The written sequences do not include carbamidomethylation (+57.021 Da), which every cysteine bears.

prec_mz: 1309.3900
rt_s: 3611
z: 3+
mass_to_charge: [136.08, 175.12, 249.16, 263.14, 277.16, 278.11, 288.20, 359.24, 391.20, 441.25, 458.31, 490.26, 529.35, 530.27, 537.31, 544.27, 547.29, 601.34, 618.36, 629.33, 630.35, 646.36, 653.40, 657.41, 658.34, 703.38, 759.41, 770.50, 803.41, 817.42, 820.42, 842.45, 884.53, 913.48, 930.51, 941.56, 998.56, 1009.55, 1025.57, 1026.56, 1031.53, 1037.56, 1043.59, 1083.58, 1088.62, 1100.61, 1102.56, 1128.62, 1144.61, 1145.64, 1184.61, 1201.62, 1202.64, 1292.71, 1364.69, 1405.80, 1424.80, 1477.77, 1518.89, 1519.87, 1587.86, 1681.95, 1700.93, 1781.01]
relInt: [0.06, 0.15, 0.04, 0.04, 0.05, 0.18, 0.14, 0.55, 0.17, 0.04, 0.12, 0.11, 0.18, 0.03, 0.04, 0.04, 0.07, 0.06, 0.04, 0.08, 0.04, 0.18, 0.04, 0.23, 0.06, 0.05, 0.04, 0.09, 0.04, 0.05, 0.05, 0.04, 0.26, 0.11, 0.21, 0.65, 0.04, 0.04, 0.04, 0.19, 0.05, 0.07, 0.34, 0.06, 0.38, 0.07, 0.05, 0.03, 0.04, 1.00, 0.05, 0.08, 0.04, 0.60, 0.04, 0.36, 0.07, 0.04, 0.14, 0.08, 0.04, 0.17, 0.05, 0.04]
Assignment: YNIVGVGNLIGPQVYITTNGAVYILFGFGNIQAVALR as its M+1 isotope 0.85
Modified residues: none
Elemental formula: C184H286N46O49
Share of listed intensity explained: 88%
Cleavages seen: 29 of 36
Protein match: Protein FAM234B (FAM234B, A2RU67)
Observed mass: 3925.148 Da (M+1 peak)
Order taken from the database: Y1-N2, P12-V14, T17-A21
Identified fragments: 1145.64 = y11; 941.56 = y9; 1292.71 = y12; 359.24 = y3; 1088.62 = y10; 1405.80 = y13; 1043.59 = b10; 884.53 = y8; 657.41 = y6; 930.51 = b9; 1026.56 = b10-17; 529.35 = y5; 278.11 = b2; 646.36 = b6; 391.20 = b3; 1681.95 = y15; 175.12 = y1; 1518.89 = y14; 288.20 = y2; 458.31 = y4; 913.48 = b9-17; 490.26 = b4; 770.50 = y7; 629.33 = b6-17; 547.29 = b5; 1100.61 = b11; 1424.80 = b14; 136.08 = immonium Y; 1083.58 = b11-17; 601.34 = int. PQVYI; 277.16 = int. YI; 1700.93 = b16; 703.38 = b7; 817.42 = b8; 1781.01 = y16; 249.16 = int. YI-28; 1587.86 = b15; 263.14 = int. VY; 537.31 = int. YILF; 618.36 = a6; 1128.62 = y11-17; 530.27 = b5-17

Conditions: The sample was taken from Homo sapiens. Digestion protease: trypsin. Ion dissociation was performed by HCD.